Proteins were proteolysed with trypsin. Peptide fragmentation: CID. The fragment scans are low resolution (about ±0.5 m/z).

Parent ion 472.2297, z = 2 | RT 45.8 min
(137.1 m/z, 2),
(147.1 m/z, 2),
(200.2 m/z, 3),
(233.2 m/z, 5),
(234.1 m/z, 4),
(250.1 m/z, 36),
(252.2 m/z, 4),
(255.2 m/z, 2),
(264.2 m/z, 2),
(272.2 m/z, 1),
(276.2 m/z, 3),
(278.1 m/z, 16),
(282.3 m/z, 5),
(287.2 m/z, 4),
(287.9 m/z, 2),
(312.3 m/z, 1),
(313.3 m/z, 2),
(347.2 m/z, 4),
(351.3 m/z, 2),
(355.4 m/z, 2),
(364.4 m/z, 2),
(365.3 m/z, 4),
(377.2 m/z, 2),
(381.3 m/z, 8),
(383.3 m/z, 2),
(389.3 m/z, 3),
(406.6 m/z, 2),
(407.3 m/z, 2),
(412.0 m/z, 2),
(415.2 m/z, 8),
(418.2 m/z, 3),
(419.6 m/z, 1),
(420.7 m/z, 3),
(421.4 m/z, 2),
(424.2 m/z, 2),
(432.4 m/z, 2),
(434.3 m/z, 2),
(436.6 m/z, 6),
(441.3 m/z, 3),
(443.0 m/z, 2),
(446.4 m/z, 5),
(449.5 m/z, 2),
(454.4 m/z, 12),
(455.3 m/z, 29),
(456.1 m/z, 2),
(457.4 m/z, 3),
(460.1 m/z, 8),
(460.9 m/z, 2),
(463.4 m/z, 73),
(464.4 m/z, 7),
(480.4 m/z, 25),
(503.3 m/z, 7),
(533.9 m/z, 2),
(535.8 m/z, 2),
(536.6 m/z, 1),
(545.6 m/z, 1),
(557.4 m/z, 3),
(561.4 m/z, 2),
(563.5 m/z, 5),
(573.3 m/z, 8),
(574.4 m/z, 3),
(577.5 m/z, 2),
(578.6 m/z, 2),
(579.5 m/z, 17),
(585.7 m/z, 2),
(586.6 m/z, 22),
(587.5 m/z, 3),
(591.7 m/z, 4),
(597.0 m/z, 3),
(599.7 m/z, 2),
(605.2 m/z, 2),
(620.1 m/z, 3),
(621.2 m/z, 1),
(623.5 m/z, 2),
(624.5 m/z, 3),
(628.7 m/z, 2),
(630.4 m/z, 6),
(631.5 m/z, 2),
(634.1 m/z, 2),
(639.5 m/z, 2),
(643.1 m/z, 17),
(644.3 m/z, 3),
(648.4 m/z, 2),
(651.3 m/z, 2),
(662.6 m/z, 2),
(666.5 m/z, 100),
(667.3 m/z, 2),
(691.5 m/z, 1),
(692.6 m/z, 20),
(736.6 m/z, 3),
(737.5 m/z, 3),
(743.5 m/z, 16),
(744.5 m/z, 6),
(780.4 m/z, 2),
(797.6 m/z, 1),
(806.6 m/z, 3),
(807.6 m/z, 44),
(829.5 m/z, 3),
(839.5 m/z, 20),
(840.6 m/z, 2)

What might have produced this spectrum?
NYYNIEK (probable, 95%)

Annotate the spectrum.
250.1 = a2 | 276.2 = y2 | 278.1 = b2 | 389.3 = y3 | 424.2 = b3-NH3 | 441.3 = b3 | 463.4 = precursor-H2O^2 | 503.3 = y4 | 666.5 = y5 | 667.3 = y5+i | 780.4 = b6-NH3 | 829.5 = y6

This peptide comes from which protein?
Ribosomal silencing factor RsfS (rsfS, A0A0H3K8T6), residues 96 to 102.

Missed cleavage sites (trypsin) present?
None were missed.

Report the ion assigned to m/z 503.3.
mz=503.3; ion=y4; description=the last 4 residues (NIEK), charge 1+